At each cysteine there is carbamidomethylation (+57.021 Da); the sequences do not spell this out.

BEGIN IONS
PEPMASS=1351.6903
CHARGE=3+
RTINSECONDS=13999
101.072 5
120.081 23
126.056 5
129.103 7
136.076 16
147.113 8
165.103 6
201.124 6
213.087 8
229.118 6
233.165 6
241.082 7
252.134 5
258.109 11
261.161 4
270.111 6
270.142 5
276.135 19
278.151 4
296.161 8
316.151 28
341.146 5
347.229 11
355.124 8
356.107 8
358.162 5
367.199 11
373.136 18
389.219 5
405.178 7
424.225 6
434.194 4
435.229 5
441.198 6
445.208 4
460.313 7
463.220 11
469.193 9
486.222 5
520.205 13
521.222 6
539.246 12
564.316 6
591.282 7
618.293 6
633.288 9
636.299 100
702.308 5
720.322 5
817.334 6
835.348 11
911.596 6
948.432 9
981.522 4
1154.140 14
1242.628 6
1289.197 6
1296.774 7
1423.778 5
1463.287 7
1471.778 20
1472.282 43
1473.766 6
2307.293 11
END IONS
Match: SDLFQEDLYPPTAGPDPALTAEEWLGGRDAGPLLISLK
ID confidence: fairly high, 90%
Chemical formula: C184H282N44O59
Precursor mass error: +1.8 ppm
Explained intensity: 58%
Protein: Coronin-1A (CORO1A, P31146)
Location: 356-393
Species: Homo sapiens
Peak labels: 101.07 (imm. Q); 120.08 (imm. F); 129.10 (y1-H2O+); 136.08 (imm. Y); 147.11 (y1+); 270.11 (internal GPD); 278.15 (internal PPT-H2O); 296.16 (internal PPT); 316.15 (b3+); 341.15 (internal AGPD); 347.23 (y3+); 355.12 (internal QED-H2O); 358.16 (internal EDL); 367.20 (internal PPTA); 373.14 (internal QED); 389.22 (internal LFQ); 405.18 (internal FQE); 445.21 (b4-H2O+); 460.31 (y4+); 463.22 (b4+); 486.22 (internal QEDL); 520.21 (internal FQED); 521.22 (internal EDLY); 539.25 (internal PTAGPD); 591.28 (b5+); 702.31 (b6-H2O+); 720.32 (b6+); 817.33 (b7-H2O+); 835.35 (b7+); 911.60 (y9+); 948.43 (b8+); 1154.14 (y22++); 1296.77 (y13+); 1463.29 (y29-NH3++); 1471.78 (y29++); 1472.28 (y29++ isotope); 2307.29 (y22+)

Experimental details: The sample comes from Homo sapiens. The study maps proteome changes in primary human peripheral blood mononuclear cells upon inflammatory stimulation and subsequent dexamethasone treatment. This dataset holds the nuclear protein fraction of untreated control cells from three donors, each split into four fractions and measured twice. The sample: material: peripheral blood mononuclear cells; treatment: untreated control; extract: nuclear proteins; method: Q Exactive LC-MS/MS. The protease here was trypsin. Fragmentation was done with HCD.